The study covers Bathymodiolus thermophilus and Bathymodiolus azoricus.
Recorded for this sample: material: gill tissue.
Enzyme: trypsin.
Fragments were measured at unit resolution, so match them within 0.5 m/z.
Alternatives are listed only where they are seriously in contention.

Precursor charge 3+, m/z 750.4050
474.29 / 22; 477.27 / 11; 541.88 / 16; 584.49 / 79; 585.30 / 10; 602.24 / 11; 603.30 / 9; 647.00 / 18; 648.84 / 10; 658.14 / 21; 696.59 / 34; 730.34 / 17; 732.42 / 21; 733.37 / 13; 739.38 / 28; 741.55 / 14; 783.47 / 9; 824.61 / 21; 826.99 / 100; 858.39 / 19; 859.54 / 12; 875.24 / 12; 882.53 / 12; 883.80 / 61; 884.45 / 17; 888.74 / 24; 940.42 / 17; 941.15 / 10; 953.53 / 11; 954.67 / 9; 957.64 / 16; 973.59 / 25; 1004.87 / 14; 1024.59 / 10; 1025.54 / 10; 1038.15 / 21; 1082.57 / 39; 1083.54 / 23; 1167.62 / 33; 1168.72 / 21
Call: NRVNELGVAEPIVQQQGLER
Estimated confidence: 0.99
Mods: none
Molecular formula: C95H161N31O32
Theoretical neutral mass: 2248.1924 Da
Backbone bonds with an ion: 12 of 19
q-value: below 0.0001
Precursor neutral mass: 2248.193 Da
Fragment annotation: 584.49 y10^2+, 883.80 y16^2+, 1082.57 b10, 696.59 b13^2+, 1167.62 y10, 973.59 b18^2+, 888.74 b16^2+, 1083.54 b10 M+1, 474.29 y4, 824.61 b15^2+, 1038.15 b19^2+, 1168.72 y10 M+1, 858.39 y7, 647.00 b12^2+, 940.42 y17^2+ or y8-NH3, 730.34 y6, 541.88 b10^2+, 957.64 y8, 859.54 y7 M+1, 882.53 b8, 477.27 b9^2+, 953.53 b9, 602.24 y5, 648.84 y11^2+, 783.47 b7